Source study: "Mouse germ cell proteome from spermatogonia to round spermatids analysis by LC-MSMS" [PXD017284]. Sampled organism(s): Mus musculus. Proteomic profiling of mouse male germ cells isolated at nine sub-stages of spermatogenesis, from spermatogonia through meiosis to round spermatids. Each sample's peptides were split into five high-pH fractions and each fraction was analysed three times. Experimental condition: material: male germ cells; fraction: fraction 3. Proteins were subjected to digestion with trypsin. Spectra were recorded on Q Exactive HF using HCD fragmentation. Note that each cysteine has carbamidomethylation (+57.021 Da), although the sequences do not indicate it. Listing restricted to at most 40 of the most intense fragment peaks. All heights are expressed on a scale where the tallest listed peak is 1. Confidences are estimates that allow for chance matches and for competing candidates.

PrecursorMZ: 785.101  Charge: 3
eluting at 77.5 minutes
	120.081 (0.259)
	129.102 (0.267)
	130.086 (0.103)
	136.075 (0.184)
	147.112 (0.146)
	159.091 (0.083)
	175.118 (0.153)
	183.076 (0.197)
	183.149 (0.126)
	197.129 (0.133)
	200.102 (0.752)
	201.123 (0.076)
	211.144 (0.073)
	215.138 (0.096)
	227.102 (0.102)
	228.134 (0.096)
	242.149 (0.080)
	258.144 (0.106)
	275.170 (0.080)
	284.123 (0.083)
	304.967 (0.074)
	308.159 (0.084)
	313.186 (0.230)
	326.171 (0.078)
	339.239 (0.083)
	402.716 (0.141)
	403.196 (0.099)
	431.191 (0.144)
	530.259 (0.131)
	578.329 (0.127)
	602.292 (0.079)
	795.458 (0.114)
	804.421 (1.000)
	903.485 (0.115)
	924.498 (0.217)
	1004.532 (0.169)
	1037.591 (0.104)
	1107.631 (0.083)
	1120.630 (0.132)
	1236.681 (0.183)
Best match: AQLPLKVEVEEITVPEGFVQK (secure, 99%)
Modified residues: none | Calculated monoisotopic mass: 2352.2941 Da | Matched intensity: 81% | Bond coverage: 10 of 20
Peak annotations: 120.081 F immonium, 129.102 y1-H2O, 130.086 y1-NH3, 147.112 y1, 183.076 b2-NH3, 183.149 internal-LP-CO, 197.129 internal-VP, 200.102 b2, 201.123 internal-TV, 211.144 internal-LP, 215.138 internal-IT, 227.102 internal-PE, 228.134 internal-VQ, 242.149 internal-QL, 258.144 y2-NH3, 275.170 y2, 284.123 internal-PEG, 308.159 internal-VPE-H2O, 313.186 b3, 326.171 internal-VPE, 339.239 internal-PLK, 402.716 y7²⁺, 431.191 internal-PEGF, 530.259 internal-PEGFV, 578.329 y5, 804.421 y7, 903.485 y8, 1004.532 y9, 1107.631 b10, 1236.681 b11